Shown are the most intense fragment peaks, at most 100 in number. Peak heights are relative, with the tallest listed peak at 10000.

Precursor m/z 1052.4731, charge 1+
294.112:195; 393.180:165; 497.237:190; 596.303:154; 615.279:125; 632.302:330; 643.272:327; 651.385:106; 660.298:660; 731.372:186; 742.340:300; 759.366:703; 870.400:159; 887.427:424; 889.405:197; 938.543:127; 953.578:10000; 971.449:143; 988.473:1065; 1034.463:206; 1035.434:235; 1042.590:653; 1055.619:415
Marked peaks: 294.112 -> y2+, 393.180 -> y3+, 889.405 -> y8+, 660.298 -> b6+, 759.366 -> b7+, 887.427 -> b8+, 643.272 -> b6-NH3+, 742.340 -> b7-NH3+, 870.400 -> b8-NH3+, 632.302 -> a6+, 731.372 -> a7+, 988.473 -> p-CH4SO+, 1034.463 -> p-H2O+, 497.237 -> PENGV internal, 596.303 -> PENGVV internal
Peptide candidates:
- YPENGVVQM(+15.99): 0.98
Mods: oxidation on M9 | Molecular formula: C45H69N11O16S | Calculated monoisotopic mass: 1051.4644 Da | Precursor mass error: +1.3 ppm | Matched intensity: 31% | Backbone bonds with an ion: 4 of 8 | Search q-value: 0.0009 | Source protein: E3 ubiquitin-protein ligase UHRF1 (UHRF1, Q96T88) | Position in protein: 191-199 | Stretches of unproven order: P2-V6

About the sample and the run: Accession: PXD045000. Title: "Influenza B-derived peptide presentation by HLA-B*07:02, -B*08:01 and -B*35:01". Taxonomy: Homo sapiens. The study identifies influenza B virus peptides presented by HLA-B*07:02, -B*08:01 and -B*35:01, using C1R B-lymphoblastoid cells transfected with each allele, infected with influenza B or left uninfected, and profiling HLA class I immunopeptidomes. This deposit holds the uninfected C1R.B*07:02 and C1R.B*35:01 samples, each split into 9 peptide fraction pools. The sample: strain: C1R.B*07:02; material: B-lymphoblastoid cells; genotype: transfected with HLA-B*07:02; treatment: uninfected; extract: HLA class I peptides immunopurified with W6/32 antibody; fraction: pool 4. The peptides under study were measured in the absence of a protease digestion step. For these measurements the instrument was Q Exactive.